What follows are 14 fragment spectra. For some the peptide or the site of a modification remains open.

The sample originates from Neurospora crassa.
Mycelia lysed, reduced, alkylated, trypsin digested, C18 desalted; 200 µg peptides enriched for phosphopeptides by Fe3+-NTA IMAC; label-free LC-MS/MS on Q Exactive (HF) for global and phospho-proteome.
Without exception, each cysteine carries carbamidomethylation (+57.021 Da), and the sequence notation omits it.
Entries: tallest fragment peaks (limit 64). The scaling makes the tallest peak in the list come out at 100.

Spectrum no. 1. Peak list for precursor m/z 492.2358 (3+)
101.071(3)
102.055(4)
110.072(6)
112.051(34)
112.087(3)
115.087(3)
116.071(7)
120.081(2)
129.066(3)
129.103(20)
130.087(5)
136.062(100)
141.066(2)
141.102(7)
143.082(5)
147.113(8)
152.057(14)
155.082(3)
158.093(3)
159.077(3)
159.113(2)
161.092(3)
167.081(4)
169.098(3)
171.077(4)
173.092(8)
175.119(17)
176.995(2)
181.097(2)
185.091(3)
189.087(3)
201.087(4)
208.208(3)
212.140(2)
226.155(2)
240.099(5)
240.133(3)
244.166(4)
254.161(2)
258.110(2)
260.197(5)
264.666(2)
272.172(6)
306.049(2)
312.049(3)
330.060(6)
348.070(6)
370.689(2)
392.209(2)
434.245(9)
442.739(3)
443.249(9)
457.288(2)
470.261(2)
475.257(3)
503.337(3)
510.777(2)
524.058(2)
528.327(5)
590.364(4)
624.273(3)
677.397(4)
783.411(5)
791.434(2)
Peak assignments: -
Candidates: not identified

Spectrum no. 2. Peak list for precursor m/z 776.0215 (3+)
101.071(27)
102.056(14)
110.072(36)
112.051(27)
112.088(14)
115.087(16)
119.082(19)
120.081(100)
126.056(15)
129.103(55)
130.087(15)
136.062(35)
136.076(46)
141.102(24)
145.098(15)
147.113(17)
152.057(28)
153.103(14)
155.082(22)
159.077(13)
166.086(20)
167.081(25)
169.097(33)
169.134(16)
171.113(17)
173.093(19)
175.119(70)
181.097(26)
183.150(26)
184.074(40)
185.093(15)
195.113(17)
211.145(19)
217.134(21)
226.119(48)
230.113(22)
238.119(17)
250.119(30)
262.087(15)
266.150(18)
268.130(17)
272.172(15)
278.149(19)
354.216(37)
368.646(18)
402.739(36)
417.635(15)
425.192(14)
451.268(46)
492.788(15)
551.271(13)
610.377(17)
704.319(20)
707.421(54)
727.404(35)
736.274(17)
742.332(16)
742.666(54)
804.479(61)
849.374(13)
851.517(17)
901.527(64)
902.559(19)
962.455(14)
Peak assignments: y1 175.12, y2 272.17, y6 707.42, y6 2+ 354.22, y7 804.48, y7 2+ 402.74, y8 901.53, y8 2+ 451.27, b7 2+ 417.64, y9-H3PO4 2+ 492.79, b7-H3PO4 2+ 368.65, b8-H3PO4 849.37, b8-H3PO4 2+ 425.19, b9-H3PO4 962.46, Q immonium 101.07, H immonium 110.07, R-NH3 immonium 112.09
Candidates: {"S[+79.9663]SHMSSHILPST[+79.9663]PPPPQLPR": "very low", "S[+79.9663]SHMSSHILPS[+79.9663]TPPPPQLPR": "very low", "SSHMS[+79.9663]SHILPST[+79.9663]PPPPQLPR": "very low", "SS[+79.9663]HMSSHILPST[+79.9663]PPPPQLPR": "very low"}

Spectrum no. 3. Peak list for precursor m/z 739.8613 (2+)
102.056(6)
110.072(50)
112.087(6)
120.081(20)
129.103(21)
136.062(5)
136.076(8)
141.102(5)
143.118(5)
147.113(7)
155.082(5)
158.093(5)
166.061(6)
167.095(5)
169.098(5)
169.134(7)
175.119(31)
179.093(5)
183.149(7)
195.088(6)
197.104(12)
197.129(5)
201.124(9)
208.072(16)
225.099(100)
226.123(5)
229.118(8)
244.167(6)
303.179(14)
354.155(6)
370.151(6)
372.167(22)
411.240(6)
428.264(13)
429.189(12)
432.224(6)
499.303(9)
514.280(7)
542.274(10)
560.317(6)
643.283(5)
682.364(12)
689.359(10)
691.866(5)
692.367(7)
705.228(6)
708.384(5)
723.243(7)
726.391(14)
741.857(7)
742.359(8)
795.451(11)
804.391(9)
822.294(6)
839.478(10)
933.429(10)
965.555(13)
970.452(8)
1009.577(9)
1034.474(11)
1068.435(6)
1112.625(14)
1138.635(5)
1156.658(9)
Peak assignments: y1 175.12, y4 428.26, y5 499.30, b2 225.10, b3 372.17, b4 429.19, b5 542.27, y1-NH3 158.09, y4-NH3 411.24, y8-H3PO4 726.39, y9-H3PO4 839.48, y11-H3PO4 1009.58, y12-H3PO4 1156.66, b3-H2O 354.16, a2 197.10, a5 514.28, internal-AP-CO 141.10, internal-PG 155.08, internal-AP 169.10, internal-APG 226.12, H immonium 110.07, R-NH3 immonium 112.09, F immonium 120.08
Candidates: {"SHFGLLGTS[+79.9663]APGVR": "low", "SHFGLLGT[+79.9663]SAPGVR": "low"}

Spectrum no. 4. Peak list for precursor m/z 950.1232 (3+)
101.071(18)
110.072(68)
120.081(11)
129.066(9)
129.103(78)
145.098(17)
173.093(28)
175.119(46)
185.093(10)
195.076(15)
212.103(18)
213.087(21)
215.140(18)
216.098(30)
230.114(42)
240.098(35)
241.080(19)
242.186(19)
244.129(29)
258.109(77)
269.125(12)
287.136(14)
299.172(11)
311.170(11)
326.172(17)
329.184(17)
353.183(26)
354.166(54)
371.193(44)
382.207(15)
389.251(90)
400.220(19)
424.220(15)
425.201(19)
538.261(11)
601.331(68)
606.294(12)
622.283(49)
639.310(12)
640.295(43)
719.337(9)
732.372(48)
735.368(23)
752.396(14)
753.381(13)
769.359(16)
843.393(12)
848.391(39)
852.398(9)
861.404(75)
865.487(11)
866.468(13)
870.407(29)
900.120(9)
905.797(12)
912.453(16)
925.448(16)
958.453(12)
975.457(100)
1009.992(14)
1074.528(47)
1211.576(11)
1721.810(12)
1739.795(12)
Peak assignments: -
Candidates: no confident match

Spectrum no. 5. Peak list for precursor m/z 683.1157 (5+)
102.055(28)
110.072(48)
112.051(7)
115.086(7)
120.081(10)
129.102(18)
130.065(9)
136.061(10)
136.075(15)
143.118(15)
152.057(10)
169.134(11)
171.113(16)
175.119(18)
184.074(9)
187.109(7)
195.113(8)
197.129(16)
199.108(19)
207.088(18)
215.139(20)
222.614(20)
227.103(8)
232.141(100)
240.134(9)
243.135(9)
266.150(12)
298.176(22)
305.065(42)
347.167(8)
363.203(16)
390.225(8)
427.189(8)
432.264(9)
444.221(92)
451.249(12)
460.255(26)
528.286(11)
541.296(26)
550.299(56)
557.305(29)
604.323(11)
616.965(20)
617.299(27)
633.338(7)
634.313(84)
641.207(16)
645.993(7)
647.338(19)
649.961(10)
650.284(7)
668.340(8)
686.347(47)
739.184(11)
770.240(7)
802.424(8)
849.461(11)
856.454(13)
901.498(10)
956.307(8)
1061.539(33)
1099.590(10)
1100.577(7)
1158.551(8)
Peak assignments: -
Candidates: no reliable match

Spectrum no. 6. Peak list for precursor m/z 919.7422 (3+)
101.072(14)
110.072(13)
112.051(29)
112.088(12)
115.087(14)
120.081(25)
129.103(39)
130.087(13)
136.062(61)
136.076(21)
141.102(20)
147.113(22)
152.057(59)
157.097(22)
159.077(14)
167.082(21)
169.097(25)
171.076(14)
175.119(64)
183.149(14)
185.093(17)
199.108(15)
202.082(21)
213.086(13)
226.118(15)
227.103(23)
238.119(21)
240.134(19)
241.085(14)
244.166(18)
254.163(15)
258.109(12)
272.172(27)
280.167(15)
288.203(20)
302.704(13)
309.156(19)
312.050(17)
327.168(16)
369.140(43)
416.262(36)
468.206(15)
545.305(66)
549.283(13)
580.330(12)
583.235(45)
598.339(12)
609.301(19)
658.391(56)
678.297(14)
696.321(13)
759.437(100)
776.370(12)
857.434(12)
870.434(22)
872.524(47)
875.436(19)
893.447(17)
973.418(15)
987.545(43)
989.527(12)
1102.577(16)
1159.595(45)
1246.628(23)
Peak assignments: y1 175.12, y2 288.20, y3 416.26, y4 545.31, y5 658.39, y6 759.44, y7 872.52, y8 987.55, y9 1102.58, y10 1159.60, y11 1246.63, b2 157.10, b6 678.30, b3-H2O 240.13, b4-H3PO4 327.17, b9-H3PO4 973.42, a2 129.10, internal-PA-CO 141.10, internal-GT 159.08, internal-PA 169.10, internal-PE-CO 199.11, internal-SN 202.08, internal-PE 227.10, internal-PR 254.16, internal-EQ 258.11, Q immonium 101.07, R-NH3 immonium 112.09
Candidates: {"VGTS[+79.9663]PRPES[+79.9663]PAASNSGDDLTIEQLR": "low", "VGTS[+79.9663]PRPESPAAS[+79.9663]NSGDDLTIEQLR": "very low", "VGT[+79.9663]SPRPES[+79.9663]PAASNSGDDLTIEQLR": "very low", "VGT[+79.9663]SPRPESPAAS[+79.9663]NSGDDLTIEQLR": "very low"}

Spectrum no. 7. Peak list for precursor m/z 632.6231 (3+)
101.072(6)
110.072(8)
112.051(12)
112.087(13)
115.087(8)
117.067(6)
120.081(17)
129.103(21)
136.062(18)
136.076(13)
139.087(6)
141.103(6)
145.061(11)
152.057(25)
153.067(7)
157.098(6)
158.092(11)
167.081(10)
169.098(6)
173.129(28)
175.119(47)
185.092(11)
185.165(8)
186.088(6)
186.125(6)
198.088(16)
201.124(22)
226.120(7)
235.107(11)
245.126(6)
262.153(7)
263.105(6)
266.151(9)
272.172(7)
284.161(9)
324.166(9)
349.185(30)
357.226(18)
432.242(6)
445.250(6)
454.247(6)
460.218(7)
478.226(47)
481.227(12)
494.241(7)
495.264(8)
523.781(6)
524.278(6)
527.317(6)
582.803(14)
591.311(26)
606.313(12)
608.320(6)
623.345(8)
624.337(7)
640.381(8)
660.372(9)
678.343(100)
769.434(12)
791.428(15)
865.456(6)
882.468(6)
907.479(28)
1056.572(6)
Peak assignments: y1 175.12, y2 262.15, y3 349.19, y4 478.23, y5 591.31, y6 678.34, y7 791.43, b2 145.06, y1-NH3 158.09, y2-NH3 245.13, y4-H2O 460.22, b3-H2O 198.09, a2 117.07, R-NH3 immonium 112.09
Candidates: {"GSANVS[+79.9663]KTS[+79.9663]LISIESSR": "low", "GSANVSKT[+79.9663]S[+79.9663]LISIESSR": "very low", "GSANVS[+79.9663]KT[+79.9663]SLISIESSR": "very low"}

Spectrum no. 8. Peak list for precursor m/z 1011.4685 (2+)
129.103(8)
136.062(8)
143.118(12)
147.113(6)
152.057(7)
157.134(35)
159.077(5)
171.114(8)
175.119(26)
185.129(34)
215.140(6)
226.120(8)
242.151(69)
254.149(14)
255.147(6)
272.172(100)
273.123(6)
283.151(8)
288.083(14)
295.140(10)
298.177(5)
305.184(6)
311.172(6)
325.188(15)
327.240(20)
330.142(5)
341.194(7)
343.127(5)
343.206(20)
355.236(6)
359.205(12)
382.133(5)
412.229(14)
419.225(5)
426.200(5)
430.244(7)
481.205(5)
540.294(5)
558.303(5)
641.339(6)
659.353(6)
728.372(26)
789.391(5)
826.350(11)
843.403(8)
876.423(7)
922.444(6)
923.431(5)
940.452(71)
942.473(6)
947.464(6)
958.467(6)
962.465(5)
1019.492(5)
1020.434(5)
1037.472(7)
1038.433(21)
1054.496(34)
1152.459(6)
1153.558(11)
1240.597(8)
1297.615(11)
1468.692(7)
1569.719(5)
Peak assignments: y1 175.12, y2 272.17, y3 359.21, y4 430.24, y5 558.30, y6 659.35, y7 826.35, y9 1038.43, y10 1152.46, b2 185.13, b3 242.15, b4 355.24, y2-NH3 255.15, y3-H2O 341.19, y4-H2O 412.23, y5-H2O 540.29, y6-H2O 641.34, y7-H3PO4 728.37, y8-H3PO4 843.40, y9-H3PO4 940.45, y10-H3PO4 1054.50, y11-H3PO4 1153.56, y12-H3PO4 1240.60, y13-H3PO4 1297.62, y15-H3PO4 1468.69, y16-H3PO4 1569.72, a2 157.13, a4 327.24, internal-IG-CO 143.12, internal-TG 159.08, internal-IG 171.11, internal-LT 215.14, internal-TGN 273.12, internal-VNP 311.17, internal-TGNG 330.14, internal-VNPD 426.20
Candidates: {"AIGLTGNGSVNPDS[+79.9663]TQASPR": "low", "AIGLTGNGSVNPDSTQAS[+79.9663]PR": "very low", "AIGLTGNGSVNPDST[+79.9663]QASPR": "very low"}

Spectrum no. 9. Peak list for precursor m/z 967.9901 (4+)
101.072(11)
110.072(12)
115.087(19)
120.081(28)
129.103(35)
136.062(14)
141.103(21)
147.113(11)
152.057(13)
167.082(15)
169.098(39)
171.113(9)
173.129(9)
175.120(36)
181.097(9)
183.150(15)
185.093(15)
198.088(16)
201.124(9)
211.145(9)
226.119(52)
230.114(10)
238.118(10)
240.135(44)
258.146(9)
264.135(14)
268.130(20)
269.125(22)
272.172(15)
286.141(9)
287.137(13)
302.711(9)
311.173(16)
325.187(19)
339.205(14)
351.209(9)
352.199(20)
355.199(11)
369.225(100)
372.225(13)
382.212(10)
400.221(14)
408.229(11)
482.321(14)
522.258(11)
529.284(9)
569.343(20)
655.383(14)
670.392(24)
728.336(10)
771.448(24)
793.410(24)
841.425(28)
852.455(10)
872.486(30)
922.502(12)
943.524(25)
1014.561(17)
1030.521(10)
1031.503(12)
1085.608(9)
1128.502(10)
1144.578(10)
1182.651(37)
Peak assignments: -
Candidates: no confident match

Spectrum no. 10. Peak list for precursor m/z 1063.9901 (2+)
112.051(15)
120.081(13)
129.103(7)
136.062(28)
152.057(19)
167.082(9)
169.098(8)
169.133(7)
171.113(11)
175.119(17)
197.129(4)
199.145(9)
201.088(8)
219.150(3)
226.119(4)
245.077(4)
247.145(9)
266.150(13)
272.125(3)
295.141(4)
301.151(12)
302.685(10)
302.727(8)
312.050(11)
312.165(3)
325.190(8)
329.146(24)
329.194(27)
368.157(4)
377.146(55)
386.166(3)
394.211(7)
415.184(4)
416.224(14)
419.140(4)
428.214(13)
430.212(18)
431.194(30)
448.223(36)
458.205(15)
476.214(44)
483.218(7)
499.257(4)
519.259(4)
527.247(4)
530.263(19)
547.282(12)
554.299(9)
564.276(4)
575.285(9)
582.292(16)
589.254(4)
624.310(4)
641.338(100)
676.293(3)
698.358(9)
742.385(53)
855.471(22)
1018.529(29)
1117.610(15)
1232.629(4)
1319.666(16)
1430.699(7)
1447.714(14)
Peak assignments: y1 175.12, y3 329.19, y4 416.22, y6 641.34, y7 742.39, y8 855.47, y9 1018.53, y10 1117.61, y11 1232.63, y12 1319.67, y13 1447.71, y3-NH3 312.17, y6-NH3 624.31, y13-NH3 1430.70, b5-H3PO4 386.17, b6-H3PO4 483.22, b7-H3PO4 582.29, internal-PVQ 325.19, internal-PVQSD 527.25
Candidates: {"STGAS[+79.9663]PVQSDVYITPQSPGR": "medium", "S[+79.9663]TGASPVQSDVYITPQSPGR": "very low"}

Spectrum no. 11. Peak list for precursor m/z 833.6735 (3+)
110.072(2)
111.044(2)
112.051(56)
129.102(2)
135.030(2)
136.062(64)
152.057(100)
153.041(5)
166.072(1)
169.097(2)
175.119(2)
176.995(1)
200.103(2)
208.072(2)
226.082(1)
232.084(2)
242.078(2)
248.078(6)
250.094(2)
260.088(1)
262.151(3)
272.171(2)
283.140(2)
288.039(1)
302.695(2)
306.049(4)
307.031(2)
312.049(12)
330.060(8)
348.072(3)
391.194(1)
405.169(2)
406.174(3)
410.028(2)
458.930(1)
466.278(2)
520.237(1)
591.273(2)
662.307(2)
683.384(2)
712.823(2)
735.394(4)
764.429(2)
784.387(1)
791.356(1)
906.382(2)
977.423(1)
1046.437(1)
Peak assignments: -
Candidates: unknown

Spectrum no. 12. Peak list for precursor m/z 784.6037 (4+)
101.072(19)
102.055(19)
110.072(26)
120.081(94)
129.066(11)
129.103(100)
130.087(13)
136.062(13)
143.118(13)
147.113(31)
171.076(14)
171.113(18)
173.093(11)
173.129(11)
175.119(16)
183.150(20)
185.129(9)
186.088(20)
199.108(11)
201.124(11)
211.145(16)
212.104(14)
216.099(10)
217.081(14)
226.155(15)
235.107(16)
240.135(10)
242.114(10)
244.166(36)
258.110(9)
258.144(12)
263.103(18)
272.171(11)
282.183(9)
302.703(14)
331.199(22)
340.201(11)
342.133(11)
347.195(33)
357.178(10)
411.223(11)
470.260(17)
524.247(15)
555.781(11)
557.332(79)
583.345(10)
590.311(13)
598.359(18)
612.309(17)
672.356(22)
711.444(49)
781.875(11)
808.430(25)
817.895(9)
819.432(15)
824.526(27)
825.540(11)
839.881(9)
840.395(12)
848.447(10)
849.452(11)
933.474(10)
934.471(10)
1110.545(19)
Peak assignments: -
Candidates: no reliable match

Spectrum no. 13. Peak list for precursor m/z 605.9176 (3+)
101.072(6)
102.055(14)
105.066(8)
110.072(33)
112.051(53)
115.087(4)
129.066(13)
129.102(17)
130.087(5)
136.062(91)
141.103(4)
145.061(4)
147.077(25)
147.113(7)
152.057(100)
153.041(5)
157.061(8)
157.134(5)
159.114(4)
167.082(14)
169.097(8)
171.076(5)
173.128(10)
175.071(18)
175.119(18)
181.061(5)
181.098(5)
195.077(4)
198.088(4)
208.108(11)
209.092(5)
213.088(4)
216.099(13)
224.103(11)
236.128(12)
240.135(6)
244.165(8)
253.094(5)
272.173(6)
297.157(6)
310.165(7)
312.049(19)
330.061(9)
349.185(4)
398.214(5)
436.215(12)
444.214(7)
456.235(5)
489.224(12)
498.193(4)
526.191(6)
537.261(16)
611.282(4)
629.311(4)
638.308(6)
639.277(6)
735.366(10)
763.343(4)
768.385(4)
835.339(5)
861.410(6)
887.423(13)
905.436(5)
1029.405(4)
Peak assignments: y1 175.12, y3 349.19, y4 436.22, y5 537.26, y6 638.31, y7 735.37, b2 175.07, y9-H3PO4 905.44, b2-H2O 157.06, a2 147.08, E immonium 102.06, H immonium 110.07
Candidates: {"SSSGEDHLTS[+79.9663]PTTSSSR": "medium", "SSSGEDHLT[+79.9663]SPTTSSSR": "very low"}

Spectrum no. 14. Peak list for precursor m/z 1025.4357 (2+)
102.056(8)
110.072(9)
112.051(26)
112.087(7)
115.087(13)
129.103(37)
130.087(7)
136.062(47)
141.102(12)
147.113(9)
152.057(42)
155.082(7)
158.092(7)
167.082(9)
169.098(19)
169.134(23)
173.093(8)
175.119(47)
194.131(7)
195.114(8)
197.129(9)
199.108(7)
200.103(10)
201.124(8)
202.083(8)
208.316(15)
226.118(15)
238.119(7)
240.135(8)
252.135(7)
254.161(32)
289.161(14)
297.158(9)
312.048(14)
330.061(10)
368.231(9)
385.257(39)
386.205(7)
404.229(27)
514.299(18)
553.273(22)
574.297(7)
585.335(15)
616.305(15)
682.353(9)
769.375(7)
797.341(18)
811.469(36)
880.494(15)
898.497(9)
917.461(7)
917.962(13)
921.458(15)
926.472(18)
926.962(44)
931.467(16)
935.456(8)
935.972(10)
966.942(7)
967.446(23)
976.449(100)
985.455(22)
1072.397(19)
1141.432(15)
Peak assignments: y1 175.12, y3 385.26, y4 514.30, y7 811.47, b2 254.16, b5 553.27, b7 797.34, b9 1072.40, y1-NH3 158.09, y3-NH3 368.23, y8-H3PO4 880.49, b10-H3PO4 1141.43, precursor-H3PO4 2+ 976.45, E immonium 102.06, R-NH3 immonium 112.09
Candidates: {"PRPSDEDCDS[+79.9663]PTVEPLR": "high"}
Bond coverage: 8 of 16